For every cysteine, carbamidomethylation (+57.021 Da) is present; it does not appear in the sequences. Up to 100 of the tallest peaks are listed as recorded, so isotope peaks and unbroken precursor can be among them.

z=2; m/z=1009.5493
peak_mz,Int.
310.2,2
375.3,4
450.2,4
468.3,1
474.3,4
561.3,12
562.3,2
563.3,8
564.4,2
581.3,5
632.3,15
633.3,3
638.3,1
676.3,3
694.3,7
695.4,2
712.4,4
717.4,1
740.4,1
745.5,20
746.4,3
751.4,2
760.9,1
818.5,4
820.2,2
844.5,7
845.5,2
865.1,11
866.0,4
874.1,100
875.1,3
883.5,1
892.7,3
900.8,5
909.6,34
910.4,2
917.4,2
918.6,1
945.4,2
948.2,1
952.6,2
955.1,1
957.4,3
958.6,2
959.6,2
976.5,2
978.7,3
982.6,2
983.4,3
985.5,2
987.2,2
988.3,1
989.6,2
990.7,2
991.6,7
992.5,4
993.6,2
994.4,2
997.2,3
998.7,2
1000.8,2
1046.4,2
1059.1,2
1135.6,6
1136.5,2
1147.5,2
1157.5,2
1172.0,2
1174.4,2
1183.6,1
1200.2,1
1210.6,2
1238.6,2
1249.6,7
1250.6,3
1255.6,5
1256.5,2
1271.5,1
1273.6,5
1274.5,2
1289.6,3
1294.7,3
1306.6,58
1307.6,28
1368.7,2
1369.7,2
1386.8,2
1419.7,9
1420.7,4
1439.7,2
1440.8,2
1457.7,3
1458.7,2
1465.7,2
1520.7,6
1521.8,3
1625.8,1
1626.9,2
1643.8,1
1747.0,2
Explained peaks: 375.3 is y3 +ISR | 474.3 is y4 +V | 561.3 is y5 +S | 632.3 is y6 +A | 745.5 is y7 +L | 844.5 is y8 +V | 1135.6 is y10 +QY | 1249.6 is y11 +N | 1306.6 is y12 +G | 1419.7 is y13 +I | 1520.7 is y14 +T | 874.1 is y16^2 +PE | 909.6 is y17^2 +A | 712.4 is b7 | 1273.6 is b12 | 1457.7 is b14 +LA | 1643.8 is b16 +SV | 1289.6 is y12-NH3 | 865.1 is y16-H2O^2 | 581.3 is b6-H2O | 694.3 is b7-H2O | 1255.6 is b12-H2O | 1440.8 is b14-NH3 | 983.4 is a10 | 562.3 is y5 isotope | 633.3 is y6 isotope | 695.4 is b7-H2O isotope | 746.4 is y7 isotope | 845.5 is y8 isotope | 1136.5 is y10 isotope | 1250.6 is y11 isotope | 1274.5 is b12 isotope | 1307.6 is y12 isotope | 1420.7 is y13 isotope | 1458.7 is b14 isotope | 1521.8 is y14 isotope
Leading candidate: LSAPETIGNQYVLASVISR
Probability correct: 99%
Competing matches: -
PTMs: none; Formula: C89H148N24O29; Precursor mass error: -0.2 ppm; Intensity explained: 73%; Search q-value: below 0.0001; Residues the ladder does not order: L1-S2, P4-E5, Q10-Y11, I17-R19

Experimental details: Species of origin: Magallana gigas. Recorded for this sample: material: gill mitochondria; extract: phosphoprotein-enriched mitochondrial proteins. Protease used: trypsin. Fragment ions were generated by CID. Fragment tolerance: 0.5 m/z.